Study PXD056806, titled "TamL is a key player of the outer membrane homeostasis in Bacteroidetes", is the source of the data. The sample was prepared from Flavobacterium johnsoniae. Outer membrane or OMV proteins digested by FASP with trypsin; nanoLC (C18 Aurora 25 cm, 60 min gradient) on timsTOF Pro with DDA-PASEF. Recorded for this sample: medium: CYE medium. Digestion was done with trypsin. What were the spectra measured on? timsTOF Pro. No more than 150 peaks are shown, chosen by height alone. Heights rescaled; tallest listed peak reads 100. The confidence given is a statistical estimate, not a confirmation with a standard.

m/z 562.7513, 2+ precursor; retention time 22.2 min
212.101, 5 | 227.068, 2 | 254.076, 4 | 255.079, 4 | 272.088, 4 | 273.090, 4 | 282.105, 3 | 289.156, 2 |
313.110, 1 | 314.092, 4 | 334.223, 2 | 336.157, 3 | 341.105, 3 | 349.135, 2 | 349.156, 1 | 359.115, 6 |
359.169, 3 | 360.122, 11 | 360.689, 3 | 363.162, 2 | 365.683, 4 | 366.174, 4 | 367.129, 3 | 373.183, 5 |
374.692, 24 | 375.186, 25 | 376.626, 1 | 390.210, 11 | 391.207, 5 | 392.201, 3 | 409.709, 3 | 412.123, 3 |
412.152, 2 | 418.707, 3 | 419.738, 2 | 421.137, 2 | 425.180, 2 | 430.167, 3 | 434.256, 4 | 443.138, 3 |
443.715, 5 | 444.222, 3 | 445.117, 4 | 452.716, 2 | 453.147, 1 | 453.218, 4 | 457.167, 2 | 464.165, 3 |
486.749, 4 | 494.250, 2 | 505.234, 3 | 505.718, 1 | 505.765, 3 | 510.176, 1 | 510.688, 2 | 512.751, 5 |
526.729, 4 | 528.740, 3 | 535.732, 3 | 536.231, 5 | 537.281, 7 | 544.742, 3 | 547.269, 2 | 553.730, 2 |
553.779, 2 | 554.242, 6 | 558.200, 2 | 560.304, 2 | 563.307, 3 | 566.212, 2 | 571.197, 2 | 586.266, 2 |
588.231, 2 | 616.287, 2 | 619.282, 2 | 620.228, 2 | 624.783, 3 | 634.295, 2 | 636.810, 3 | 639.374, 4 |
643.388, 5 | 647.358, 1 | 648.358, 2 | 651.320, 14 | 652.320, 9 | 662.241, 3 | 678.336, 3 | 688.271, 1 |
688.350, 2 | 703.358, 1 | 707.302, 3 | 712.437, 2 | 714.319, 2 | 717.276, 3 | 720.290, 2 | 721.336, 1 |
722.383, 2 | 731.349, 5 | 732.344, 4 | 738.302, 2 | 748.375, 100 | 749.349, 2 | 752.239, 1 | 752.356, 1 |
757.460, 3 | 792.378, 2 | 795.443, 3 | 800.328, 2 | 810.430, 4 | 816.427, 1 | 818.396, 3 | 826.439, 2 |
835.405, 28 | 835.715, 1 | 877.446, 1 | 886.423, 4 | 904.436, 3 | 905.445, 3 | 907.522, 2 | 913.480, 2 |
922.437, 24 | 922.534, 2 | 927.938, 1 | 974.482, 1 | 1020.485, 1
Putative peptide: DSSSPNFTNR
Confidence in the match: confident, 99%
Other candidates: n/a
PTMs: none
Molecular formula: C45H69N15O19
Monoisotopic mass: 1123.4894 Da
Precursor error: -1.2 ppm
Explained intensity: 51%
Source protein: Vitellogenin II (SAMN05444388_102518, A0A1M5JG88)
Position in protein: 257-266
Protein's organism: Flavobacterium johnsoniae
Measured neutral mass: 1123.488 Da
Peak annotations: y2 (289.156), y3 (390.210), y4 (537.281), y5 (651.320), y6 (748.375), y6++ (374.692), y7 (835.405), y8 (922.437), y9++ (505.234), b6 (588.231), y3-NH3 (373.183), y5-NH3 (634.295), y6-NH3 (731.349), y6-H2O++ (365.683), y6-NH3++ (366.174), y8-H2O (904.436), y8-H2O++ (452.716), y8-NH3++ (453.218), b3-H2O (272.088), b4-H2O (359.115), b6-NH3 (571.197), b7-H2O (717.276), precursor-NH3++ (554.242), internal PN (212.101), internal PNF (359.169), y5 M+1 (652.320), y8-H2O M+1 (905.445)